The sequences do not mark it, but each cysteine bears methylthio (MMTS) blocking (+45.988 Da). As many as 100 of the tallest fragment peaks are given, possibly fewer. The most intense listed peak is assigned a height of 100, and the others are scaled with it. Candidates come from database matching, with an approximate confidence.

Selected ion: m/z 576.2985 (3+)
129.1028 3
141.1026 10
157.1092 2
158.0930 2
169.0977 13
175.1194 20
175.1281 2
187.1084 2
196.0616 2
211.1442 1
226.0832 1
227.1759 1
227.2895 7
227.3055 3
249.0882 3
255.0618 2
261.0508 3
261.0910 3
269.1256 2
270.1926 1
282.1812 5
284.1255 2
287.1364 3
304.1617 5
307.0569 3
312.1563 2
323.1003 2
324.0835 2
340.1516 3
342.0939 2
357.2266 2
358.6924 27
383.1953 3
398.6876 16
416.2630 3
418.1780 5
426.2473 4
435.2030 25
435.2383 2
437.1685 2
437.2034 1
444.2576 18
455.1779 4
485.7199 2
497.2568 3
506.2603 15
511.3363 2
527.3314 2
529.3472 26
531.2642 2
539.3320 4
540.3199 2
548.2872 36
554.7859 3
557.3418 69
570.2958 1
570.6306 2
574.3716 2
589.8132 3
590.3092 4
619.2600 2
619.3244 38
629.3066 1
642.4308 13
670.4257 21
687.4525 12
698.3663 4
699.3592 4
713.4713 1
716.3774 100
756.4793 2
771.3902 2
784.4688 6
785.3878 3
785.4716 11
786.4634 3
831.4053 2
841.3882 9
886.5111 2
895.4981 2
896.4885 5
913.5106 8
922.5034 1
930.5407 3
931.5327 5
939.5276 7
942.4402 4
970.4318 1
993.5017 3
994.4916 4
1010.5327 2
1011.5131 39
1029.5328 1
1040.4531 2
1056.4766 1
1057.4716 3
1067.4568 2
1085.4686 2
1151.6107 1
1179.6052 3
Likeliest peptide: QLGQLLDENPALMER
Confidence in the match: firm, 99%
Calculated monoisotopic mass: 1725.8720 Da; Precursor error: +1.0 ppm; Protein: Uncharacterized protein (AXX17_At2g42160, A0A178VN90)
Fragment ions: y1 (175.12), y2 (304.16), y3 (435.20), y4 (548.29), y5 (619.32), y6 (716.38), y6 2+ (358.69), b5 (540.32), b9 (1011.51), b11 (1179.61), y1-H2O (157.11), y1-NH3 (158.09), y2-NH3 (287.14), y3-NH3 (418.18), y4-NH3 (531.26), y6-H2O (698.37), y8-NH3 (942.44), y9-H2O (1056.48), y9-NH3 (1057.47), b9-H2O (993.50), b9-NH3 (994.49), a11 (1151.61), precursor-H2O 3+ (570.30), internal PA-CO (141.10), internal PA (169.10), internal LL (227.18), internal ME (261.09), internal PAL (282.18), precursor-H2O 3+ M+1 (570.63)

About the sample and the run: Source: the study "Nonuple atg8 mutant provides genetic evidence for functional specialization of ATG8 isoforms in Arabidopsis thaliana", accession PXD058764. Sample: Arabidopsis thaliana. The sample: strain: Col-0; material: seedlings, 7-day-old; extract: streptavidin pull-down of biotinylated proteins, on-bead trypsin digest. Protease used: trypsin. Instrument: Orbitrap Exploris 480, HCD.